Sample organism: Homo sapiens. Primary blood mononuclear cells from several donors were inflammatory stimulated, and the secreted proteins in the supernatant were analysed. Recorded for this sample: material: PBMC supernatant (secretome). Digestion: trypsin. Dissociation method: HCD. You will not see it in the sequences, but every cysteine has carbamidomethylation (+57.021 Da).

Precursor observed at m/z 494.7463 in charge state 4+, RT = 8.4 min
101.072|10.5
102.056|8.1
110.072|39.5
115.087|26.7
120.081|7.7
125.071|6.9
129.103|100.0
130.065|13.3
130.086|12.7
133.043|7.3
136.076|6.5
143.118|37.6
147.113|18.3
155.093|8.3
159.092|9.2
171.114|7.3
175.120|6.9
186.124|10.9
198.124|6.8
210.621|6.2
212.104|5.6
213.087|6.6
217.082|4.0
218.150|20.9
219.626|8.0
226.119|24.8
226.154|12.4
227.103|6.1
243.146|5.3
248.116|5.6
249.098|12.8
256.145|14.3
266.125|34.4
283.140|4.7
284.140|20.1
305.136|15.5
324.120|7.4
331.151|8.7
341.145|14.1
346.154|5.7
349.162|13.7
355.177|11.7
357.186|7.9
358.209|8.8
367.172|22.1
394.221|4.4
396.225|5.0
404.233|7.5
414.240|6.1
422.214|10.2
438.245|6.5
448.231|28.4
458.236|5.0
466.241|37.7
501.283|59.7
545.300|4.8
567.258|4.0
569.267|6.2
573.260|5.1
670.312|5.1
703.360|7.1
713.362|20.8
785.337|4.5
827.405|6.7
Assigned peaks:
* 147.113 = y1
* 218.150 = y2
* 404.233 = y3
* 501.283 = y4
* 713.362 = y6
* 357.186 = y6++
* 827.405 = y7
* 266.125 = b2
* 367.172 = b3
* 466.241 = b4
* 129.103 = y1-H2O
* 130.086 = y1-NH3
* 248.116 = b2-H2O
* 249.098 = b2-NH3
* 349.162 = b3-H2O
* 448.231 = b4-H2O
* 438.245 = a4
* 186.124 = GK internal
* 198.124 = PQ-CO internal
* 212.104 = NP internal
* 213.087 = PD internal
* 217.082 = N[Deamidated]T internal
* 226.119 = PQ internal
* 243.146 = KN internal
* 256.145 = PW-CO internal
* 284.140 = PW internal
* 341.145 = PQN[Deamidated] internal
* 355.177 = PWA internal
* 567.258 = PDPWA internal
* 101.072 = immonium Q
* 110.072 = immonium H
* 159.092 = immonium W
Putative IDs:
- HQTVPQN[Deamidated]TGGKNPDPWAK: 60%
- HQTVPQ[Deamidated]NTGGKNPDPWAK: 30%
The site of the modification is ambiguous.
Source protein: Serotransferrin (TF, P02787)
Taxon: Homo sapiens
Observed mass: 1974.956 Da